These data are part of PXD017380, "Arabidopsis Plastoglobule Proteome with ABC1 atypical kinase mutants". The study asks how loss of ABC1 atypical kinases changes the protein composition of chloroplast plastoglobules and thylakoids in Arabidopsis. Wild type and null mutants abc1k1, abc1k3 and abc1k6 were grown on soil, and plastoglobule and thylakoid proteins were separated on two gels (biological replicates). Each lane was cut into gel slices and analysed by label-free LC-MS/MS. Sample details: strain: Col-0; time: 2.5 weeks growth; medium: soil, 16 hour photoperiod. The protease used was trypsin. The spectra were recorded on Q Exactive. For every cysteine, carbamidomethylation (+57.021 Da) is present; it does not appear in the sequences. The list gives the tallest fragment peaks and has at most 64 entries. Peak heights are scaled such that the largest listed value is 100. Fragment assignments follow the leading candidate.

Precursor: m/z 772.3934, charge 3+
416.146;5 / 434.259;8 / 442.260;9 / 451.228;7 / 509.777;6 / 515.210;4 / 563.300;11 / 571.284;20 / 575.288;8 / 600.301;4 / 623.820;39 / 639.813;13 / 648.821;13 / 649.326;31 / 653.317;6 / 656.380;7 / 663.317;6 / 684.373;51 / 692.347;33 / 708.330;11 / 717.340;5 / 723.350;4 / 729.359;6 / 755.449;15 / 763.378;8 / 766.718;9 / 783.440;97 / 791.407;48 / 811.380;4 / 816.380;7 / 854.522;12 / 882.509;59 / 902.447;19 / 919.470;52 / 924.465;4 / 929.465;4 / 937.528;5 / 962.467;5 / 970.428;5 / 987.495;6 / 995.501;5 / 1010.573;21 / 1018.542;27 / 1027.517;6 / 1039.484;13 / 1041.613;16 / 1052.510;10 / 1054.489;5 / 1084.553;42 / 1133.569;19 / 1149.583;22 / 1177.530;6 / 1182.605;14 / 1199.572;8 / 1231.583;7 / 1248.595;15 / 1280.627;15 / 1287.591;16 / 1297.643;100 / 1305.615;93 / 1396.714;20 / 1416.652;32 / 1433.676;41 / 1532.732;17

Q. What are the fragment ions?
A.
| m/z | ion |
|---|---|
| 434.26 | y3 +MRK |
| 563.30 | y4 +E |
| 692.35 | y5 +E |
| 791.41 | y6 +V |
| 919.47 | y7 +Q |
| 1018.54 | y8 +V |
| 509.78 | y8^2 |
| 1133.57 | y9 +D |
| 1248.60 | y10 +D |
| 1305.62 | y11 +G |
| 653.32 | y11^2 |
| 1433.68 | y12 +Q |
| 717.34 | y12^2 |
| 1532.73 | y13 +V |
| 571.28 | b5 |
| 684.37 | b6 +I |
| 783.44 | b7 +V |
| 882.51 | b8 +V |
| 1010.57 | b9 +Q |
| 1182.61 | b11 +GD |
| 1297.64 | b12 +D |
| 649.33 | b12^2 |
| 1396.71 | b13 +V |
| 902.45 | y7-17 |
| 451.23 | y7-18^2 |
| 1416.65 | y12-17 |
| 708.33 | y12-18^2 |
| 1280.63 | b12-17 |
| 656.38 | a6 |
| 755.45 | a7 |
| 766.72 | precursor-17^3 |
| 416.15 | QGDD internal |

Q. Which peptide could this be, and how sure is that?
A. GRLDEIVVQGDDVQVEEMRK, 99%

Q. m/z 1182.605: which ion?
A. For m/z 1182.605, the assignment is b11: the first 11 residues (GRLDEIVVQGD), charge 1+.